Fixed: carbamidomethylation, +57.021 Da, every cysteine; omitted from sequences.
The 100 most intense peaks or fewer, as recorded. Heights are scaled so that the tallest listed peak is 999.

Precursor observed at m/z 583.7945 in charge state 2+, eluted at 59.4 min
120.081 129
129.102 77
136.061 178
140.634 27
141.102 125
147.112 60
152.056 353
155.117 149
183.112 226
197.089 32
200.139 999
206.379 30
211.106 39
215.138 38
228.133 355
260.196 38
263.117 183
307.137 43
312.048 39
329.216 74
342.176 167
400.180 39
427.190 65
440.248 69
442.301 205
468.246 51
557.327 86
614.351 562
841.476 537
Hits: {"NINIGDIS(ph)IK": 0.99}
Mods: phosphorylation on S8
Chemical formula: C47H84N13O19P
Theoretical neutral mass: 1165.5744 Da
Precursor error: +0.0 ppm
Intensity explained: 66%
Bond coverage: 5 of 9
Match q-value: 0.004
Neutral mass: 1165.574 Da
Order taken from the database: N1-I2, I4-I7
Peak labels:
m/z 129.102: y1-H2O
m/z 147.112: y1
m/z 200.139: a2
m/z 211.106: b2-NH3
m/z 228.133: b2
m/z 260.196: y2
m/z 329.216: y3-H3PO4
m/z 342.176: b3
m/z 400.180: int NIGD
m/z 427.190: y3
m/z 442.301: y4-H3PO4
m/z 557.327: y5-H3PO4
m/z 614.351: y6-H3PO4
m/z 841.476: y8-H3PO4

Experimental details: Material from Homo sapiens was analysed. The sample: material: cancer cell line. Proteolysis: trypsin. These spectra were measured on Q Exactive Plus.